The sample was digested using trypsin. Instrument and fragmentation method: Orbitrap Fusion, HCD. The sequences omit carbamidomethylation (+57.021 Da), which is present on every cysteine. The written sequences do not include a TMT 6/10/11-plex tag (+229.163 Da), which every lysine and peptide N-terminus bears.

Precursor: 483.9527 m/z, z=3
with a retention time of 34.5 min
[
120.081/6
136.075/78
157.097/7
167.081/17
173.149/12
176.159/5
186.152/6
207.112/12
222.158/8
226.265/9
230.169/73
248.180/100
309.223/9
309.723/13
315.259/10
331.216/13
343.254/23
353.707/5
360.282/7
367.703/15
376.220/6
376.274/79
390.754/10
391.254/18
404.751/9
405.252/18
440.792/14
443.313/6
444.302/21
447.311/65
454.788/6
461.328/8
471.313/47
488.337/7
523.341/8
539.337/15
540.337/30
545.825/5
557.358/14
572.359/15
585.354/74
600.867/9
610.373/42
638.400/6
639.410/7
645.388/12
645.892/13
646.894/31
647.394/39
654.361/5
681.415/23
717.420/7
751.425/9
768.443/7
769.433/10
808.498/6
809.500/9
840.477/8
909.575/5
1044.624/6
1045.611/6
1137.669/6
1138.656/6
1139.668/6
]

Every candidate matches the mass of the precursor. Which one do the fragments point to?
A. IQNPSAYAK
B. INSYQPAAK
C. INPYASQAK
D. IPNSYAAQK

Answer A: IQNPSAYAK. Per candidate, the matched b and y ions number 10 for A, 3 for B, 4 for C and 2 for D.

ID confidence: 99%
Explained peaks:
136.075: Y immonium
230.169: tag ion
315.259: a1
343.254: b1
376.274: y1
443.313: a2
447.311: y2
471.313: b2
557.358: a3
585.354: b3
610.373: y3
681.415: y4
751.425: b5-H2O
768.443: y5
769.433: b5
840.477: b6